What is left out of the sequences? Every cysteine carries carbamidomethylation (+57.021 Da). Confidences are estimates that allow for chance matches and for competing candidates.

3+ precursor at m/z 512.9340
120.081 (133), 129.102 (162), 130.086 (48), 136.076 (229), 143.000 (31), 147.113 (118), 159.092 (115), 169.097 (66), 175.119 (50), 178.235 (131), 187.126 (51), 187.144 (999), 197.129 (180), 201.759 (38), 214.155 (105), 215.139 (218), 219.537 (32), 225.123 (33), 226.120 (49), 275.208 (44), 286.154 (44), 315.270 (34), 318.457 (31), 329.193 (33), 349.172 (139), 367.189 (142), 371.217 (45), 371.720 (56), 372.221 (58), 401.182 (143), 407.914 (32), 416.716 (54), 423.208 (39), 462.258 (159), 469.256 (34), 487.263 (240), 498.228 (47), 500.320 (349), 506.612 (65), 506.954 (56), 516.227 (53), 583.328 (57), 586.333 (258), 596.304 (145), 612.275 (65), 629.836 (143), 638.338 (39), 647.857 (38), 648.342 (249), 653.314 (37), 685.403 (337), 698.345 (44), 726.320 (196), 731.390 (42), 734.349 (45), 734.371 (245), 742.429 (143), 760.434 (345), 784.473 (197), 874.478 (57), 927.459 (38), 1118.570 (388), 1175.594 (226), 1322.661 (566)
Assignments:
y1 147.113
y2 275.208
y4 500.320
y6 760.434
y7 874.478
y9 1118.570
y10 1175.594
y11 1322.661
b2 215.139
y1-H2O 129.102
y1-NH3 130.086
y11-NH3^2 653.314
b2-H2O 197.129
a2 187.144
internal PQ 226.120
imm F 120.081
imm Y 136.076
Sequence: TLFGPM[+15.9949]NPYPQKK
Conf.: 99%
Modified residues: oxidation on M6 | Theoretical neutral mass: 1535.7806 Da | Precursor error: -0.3 ppm | Intensity explained: 48% | Measured neutral mass: 1535.780 Da | Order not shown by the fragments: T1-L2, P5-M6, P8-Y9, P10-Q11

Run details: The study's record names Spodoptera frugiperda and Trichoplusia ni. Conditions of this sample: strain: High Five; material: cells; extract: tryptic peptides, high pH reversed-phase prefractionated; method: MaxQuant Andromeda peak list, HCD FTMS. The peptides result from digestion with trypsin. Peaks come from MaxQuant's processed lists, in which most multiply charged fragments are given as 1+.